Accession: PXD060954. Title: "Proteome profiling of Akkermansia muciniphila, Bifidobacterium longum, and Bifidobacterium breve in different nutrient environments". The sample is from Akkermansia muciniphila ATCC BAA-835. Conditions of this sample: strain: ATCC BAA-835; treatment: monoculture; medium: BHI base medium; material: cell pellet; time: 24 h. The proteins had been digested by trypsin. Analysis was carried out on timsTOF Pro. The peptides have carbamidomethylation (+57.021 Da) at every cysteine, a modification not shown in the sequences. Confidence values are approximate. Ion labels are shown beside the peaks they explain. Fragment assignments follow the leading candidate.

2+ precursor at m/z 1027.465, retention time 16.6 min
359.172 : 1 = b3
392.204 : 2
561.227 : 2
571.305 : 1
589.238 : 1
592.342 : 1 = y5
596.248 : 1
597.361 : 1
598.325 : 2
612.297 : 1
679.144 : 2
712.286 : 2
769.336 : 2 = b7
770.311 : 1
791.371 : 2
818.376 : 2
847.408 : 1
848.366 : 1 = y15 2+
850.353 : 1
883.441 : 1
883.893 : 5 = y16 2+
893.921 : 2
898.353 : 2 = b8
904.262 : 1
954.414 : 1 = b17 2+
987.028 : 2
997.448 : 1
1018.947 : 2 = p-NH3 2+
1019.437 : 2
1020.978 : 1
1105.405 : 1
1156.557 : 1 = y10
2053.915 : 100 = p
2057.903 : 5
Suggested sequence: TWADGTHEDTAYNALNFK
P(correct): 90%
PTMs: none | Molecular formula: C91H128N24O31 | Calculated mass: 2052.9177 Da | Share of listed intensity explained: 74% | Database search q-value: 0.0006 | Measured neutral mass: 2052.915 Da | Stretches of unproven order: T1-W2, D4-H7, D9-N13, A14-F17